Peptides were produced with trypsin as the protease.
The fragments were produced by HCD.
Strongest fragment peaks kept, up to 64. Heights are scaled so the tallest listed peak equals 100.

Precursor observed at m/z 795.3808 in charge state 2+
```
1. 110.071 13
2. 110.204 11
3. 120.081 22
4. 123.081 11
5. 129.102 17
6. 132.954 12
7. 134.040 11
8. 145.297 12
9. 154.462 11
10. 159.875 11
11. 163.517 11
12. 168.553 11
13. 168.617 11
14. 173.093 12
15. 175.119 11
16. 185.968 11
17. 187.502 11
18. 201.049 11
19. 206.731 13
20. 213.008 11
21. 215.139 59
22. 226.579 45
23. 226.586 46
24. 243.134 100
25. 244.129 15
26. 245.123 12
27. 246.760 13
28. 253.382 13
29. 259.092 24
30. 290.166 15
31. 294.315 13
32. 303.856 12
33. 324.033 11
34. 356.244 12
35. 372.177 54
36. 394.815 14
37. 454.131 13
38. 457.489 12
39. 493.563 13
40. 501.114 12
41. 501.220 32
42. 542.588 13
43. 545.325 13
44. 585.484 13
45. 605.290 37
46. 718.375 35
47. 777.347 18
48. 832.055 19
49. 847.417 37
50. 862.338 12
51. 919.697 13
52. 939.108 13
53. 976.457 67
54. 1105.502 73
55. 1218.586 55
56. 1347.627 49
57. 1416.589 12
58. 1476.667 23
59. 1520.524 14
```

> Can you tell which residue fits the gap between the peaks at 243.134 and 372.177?
The separation is 129.043, consistent with glutamate (E) at residue mass 129.043.

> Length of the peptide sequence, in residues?
13 residues.

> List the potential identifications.
IEELEEELEAERT - 0.99

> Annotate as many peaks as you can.
215.139 is a2; 243.134 is b2; 259.092 is internal EE; 372.177 is b3; 501.220 is internal EELE; 605.290 is y5; 718.375 is y6; 847.417 is y7; 976.457 is y8; 1105.502 is y9; 1218.586 is y10; 1347.627 is y11; 1476.667 is y12